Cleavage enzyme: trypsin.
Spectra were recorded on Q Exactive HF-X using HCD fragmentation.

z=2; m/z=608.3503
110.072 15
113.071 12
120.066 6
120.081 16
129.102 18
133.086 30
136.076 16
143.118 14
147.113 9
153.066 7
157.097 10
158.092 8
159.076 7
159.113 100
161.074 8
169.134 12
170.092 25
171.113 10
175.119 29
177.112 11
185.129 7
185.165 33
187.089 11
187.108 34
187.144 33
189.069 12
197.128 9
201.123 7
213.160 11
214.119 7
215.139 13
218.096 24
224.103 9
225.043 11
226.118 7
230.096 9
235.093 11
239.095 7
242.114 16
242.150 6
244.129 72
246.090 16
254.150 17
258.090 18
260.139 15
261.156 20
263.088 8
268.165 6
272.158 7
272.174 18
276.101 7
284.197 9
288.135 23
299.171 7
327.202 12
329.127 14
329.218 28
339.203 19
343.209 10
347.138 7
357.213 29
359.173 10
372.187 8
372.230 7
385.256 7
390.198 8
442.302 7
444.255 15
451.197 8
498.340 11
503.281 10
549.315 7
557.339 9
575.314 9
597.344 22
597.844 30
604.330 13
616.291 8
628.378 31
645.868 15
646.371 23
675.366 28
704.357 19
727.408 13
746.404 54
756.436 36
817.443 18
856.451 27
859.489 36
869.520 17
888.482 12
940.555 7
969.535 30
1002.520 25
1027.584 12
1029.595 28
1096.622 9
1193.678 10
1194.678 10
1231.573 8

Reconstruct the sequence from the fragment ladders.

The 2+ precursor at m/z 608.3503 corresponds to a neutral mass of 1214.686 Da.

The y series is read from the C-terminus and starts from water plus a proton (19.018):
y1 147.113: +128.095 = K
y2 261.156: +114.043 = N
y3 390.198: +129.042 = E
y4 503.281: +113.083 = L/I
y5 604.330: +101.049 = T
y6 675.366: +71.036 = A
y7 746.404: +71.038 = A
y8 859.489: +113.085 = L/I
y10 1029.595: +170.106 = tentatively A + V, or G + L/I, order unknown
Last y -> MH+ (whole peptide): 186.10 = tentatively W, or S + V, order unknown

b ions in order from the N-terminus, measured from a proton (1.007):
b2 187.108: +186.101 = tentatively S + V, order unknown
b3 244.129: +57.021 = G
b4 357.213: +113.084 = L/I

So far the sequence reads (186.101 Da)GLLAATLENK, with masses in place of the unread parts. L = Leu or Ile.

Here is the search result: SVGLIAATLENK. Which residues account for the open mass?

- SV: calculated 186.100, observed 186.101
Whole peptide: calculated 1214.687 Da, measured 1214.686.

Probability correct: 0.99
Peak annotations:
| m/z | ion |
|---|---|
| 129.102 | y1-H2O |
| 147.113 | y1 |
| 159.113 | a2 |
| 187.108 | b2 |
| 226.118 | b3-H2O |
| 244.129 | b3 |
| 261.156 | y2 |
| 284.197 | internal GLI |
| 329.218 | a4 |
| 339.203 | b4-H2O |
| 357.213 | b4 |
| 372.187 | y3-H2O |
| 390.198 | y3 |
| 503.281 | y4 |
| 604.330 | y5 |
| 675.366 | y6 |
| 746.404 | y7 |
| 859.489 | y8 |
| 1029.595 | y10 |
Likely also present: NMLENDILPR/2 at m/z 607.81, with y1 175.119, b2 246.090, y2 272.174, b3 359.173, y3 385.256, y4 498.340, y6 727.408, y7 856.451, y8 969.535